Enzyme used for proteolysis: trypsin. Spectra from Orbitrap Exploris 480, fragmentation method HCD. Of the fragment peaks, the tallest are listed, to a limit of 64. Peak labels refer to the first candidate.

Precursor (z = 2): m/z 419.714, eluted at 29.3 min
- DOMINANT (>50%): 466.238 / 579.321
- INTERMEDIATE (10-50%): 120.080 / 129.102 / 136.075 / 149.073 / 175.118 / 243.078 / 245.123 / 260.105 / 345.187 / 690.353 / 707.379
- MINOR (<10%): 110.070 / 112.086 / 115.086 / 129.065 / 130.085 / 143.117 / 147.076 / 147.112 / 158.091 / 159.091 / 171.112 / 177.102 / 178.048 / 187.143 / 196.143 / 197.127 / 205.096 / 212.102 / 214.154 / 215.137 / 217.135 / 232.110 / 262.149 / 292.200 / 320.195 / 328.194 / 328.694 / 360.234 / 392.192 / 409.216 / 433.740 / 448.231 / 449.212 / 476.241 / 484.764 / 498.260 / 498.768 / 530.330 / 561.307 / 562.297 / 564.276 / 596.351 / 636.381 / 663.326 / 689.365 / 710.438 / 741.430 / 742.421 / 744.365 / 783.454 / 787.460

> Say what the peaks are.
175.118: y1 +R
262.149: y2 +S
409.216: y3 +F
466.238: y4 +G
579.321: y5 +I
707.379: y6 +Q
260.105: b2 +MQ
158.091: y1-17
245.123: y2-17
392.192: y3-17
448.231: y4-18
449.212: y4-17
561.307: y5-18
562.297: y5-17
689.365: y6-18
690.353: y6-17
345.187: y6-18(2+)
243.078: b2-17
232.110: a2
143.117: internal IG-28
171.112: internal IG
177.102: internal GF-28
205.096: internal GF
112.086: imm(R-17)
120.080: imm(F)

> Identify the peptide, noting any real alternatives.
MQIGFSR
Assignment confidence: firm
Alternatives: n/a